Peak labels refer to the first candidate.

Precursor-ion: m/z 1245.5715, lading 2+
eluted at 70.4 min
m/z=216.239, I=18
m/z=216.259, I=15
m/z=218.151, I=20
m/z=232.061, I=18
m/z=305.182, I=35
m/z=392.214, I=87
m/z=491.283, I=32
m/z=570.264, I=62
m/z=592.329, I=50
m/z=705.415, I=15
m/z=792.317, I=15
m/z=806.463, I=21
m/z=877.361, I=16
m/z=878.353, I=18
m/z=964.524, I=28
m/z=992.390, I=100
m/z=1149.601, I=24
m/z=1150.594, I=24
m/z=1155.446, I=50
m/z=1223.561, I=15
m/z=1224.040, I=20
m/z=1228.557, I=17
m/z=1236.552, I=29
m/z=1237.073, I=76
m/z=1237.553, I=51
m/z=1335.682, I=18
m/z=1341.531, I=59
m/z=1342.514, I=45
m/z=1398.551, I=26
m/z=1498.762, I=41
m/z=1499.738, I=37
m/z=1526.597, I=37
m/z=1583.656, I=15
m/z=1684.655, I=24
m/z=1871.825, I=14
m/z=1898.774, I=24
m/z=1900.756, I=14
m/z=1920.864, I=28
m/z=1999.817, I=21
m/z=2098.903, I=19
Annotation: none made
Peptide call: unassigned
Neutral mass: 2489.128 Da

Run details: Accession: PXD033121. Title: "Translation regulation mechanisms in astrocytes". Species: Mus musculus. Enzymatic digestion was performed using trypsin. Spectra were acquired by HCD fragmentation; the instrument was Q Exactive HF.